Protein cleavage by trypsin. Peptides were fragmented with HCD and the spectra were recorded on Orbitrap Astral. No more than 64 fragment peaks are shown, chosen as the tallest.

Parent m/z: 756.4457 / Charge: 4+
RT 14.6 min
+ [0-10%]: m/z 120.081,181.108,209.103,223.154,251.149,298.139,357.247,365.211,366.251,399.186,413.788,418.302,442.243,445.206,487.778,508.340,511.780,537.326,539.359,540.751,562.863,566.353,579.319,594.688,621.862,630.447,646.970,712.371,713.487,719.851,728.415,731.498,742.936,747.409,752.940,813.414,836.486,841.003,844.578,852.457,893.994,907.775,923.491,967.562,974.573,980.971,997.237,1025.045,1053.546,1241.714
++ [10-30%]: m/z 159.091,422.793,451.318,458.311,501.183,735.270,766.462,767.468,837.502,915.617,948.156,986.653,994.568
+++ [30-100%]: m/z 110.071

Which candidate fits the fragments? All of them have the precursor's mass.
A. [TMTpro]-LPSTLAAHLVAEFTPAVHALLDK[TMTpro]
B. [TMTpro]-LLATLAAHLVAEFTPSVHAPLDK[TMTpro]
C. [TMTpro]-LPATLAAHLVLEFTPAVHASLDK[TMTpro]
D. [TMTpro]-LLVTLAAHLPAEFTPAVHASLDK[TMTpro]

Option D: [TMTpro]-LLVTLAAHLPAEFTPAVHASLDK[TMTpro]. b and y ions matched to peaks: 3 for A, 3 for B, 11 for C and 17 for D.

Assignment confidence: near certain, 99%
Fragment annotation: 110.071 immonium H, 986.653 b7, 837.502 y5, 767.468 b12 2+, 915.617 b6, 766.462 y4, 451.318 y1, 731.498 b4, 630.447 b3, 566.353 y2, 893.994 y14 2+, 209.103 internal AH, 223.154 internal HL-CO, 298.139 internal PAE, 181.108 internal AH-CO, 974.573 y6, 1241.714 y9, 487.778 y6 2+, 844.578 b5, 537.326 y7 2+, 120.081 immonium F, 713.487 b4-H2O, 445.206 internal PAEF, 251.149 internal HL, 841.003 b13 2+, 418.302 b1